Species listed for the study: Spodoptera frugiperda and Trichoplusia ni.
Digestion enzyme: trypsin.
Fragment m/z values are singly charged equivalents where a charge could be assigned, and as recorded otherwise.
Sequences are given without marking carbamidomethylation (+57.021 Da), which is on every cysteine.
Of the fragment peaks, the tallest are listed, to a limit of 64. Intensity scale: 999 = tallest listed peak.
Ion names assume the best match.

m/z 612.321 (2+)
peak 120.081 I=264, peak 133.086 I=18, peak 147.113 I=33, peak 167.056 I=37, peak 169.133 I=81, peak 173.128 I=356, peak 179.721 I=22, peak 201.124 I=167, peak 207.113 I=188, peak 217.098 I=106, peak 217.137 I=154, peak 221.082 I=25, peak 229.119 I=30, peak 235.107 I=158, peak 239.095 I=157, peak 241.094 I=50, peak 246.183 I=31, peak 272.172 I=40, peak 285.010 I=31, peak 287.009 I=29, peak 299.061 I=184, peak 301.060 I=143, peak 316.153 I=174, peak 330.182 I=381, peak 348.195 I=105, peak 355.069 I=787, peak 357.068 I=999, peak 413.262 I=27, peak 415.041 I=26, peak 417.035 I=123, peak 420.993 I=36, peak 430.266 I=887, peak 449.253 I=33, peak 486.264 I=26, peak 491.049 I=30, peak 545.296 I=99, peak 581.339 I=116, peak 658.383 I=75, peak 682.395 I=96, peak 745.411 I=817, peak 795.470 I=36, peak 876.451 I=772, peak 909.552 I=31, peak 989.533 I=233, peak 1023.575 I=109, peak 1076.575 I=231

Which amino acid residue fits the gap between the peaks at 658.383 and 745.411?
Here the gap is 87.028, a match for serine (S) with its residue mass of 87.032.

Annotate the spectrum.
Imm-F at 120.08 | y1+ at 147.11 | internal SL-CO at 173.13 | internal SL at 201.12 | a2+ at 207.11 | b2-H2O+ at 217.10 | internal LD at 229.12 | b2+ at 235.11 | y2+ at 246.18 | internal SLD at 316.15 | b3-H2O+ at 330.18 | b3+ at 348.20 | y4+ at 430.27 | y9-H2O++ at 486.26 | y5+ at 545.30 | y6+ at 658.38 | y7+ at 745.41 | y8+ at 876.45 | y9+ at 989.53 | y10+ at 1076.58

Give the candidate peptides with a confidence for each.
FSLMSLDPSVK
Probability: 0.99

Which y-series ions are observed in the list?
y1, y2, y4, y5, y6, y7, y8, y9 and y10.

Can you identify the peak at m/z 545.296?
m/z 545.296 = y5+; the last 5 residues (DPSVK), charge 1+.